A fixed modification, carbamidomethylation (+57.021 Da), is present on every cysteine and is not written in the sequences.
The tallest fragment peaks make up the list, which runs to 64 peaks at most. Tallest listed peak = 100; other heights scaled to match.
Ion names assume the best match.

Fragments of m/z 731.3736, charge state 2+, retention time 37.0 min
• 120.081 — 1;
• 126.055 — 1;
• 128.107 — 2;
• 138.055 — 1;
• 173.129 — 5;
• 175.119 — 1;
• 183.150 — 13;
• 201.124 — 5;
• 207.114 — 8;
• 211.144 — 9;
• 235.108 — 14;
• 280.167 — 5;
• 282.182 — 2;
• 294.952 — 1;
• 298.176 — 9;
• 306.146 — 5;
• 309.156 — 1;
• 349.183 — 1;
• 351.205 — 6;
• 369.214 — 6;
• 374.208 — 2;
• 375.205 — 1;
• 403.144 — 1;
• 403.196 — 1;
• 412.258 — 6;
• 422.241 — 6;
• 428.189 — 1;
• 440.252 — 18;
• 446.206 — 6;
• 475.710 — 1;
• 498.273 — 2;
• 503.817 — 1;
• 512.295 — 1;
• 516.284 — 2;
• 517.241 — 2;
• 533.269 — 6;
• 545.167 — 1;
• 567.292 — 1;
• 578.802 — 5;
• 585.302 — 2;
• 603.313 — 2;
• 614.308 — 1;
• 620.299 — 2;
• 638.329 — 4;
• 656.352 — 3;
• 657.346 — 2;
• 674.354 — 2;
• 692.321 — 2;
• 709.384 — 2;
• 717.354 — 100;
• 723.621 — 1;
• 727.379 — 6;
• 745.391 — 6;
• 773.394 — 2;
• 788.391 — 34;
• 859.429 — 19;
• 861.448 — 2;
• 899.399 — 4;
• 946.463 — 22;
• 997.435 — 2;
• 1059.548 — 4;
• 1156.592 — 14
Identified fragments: y1 (175.12), y3 (349.18), y5 (533.27), y6 (620.30), y7 (717.35), y8 (788.39), y9 (859.43), y10 (946.46), y11 (1059.55), y12 (1156.59), y12(2+) (578.80), b2 (235.11), b3 (306.15), b4 (403.20), b5 (516.28), b6 (603.31), b7 (674.35), b8 (745.39), b5-H2O (498.27), b6-H2O (585.30), b7-H2O (656.35), b8-H2O (727.38), a2 (207.11), a4 (375.21), int LS-CO (173.13), int PL-CO (183.15), int LS (201.12), int PL (211.14), int PLS-H2O (280.17), int APL (282.18), int PLS (298.18), int APLS (369.21), int PLSAA (440.25), immonium F (120.08)
Candidate sequences:
1. SFAPLSAAPSPSSSR (prob. 0.99)
Formula: C63H100N18O22
Calculated monoisotopic mass: 1460.7260 Da
Mass error: +4.6 ppm
Share of listed intensity explained: 84%
Bonds covered: 11 of 14
Protein: Lysine-specific demethylase RSBN1L (RSBN1L, Q6PCB5)
Protein positions: 87-101
Measured neutral mass: 1460.733 Da
Residues whose order the peaks leave open: S1-F2, P11-S12

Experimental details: The material is from Homo sapiens. MS2 fragmentation method: HCD.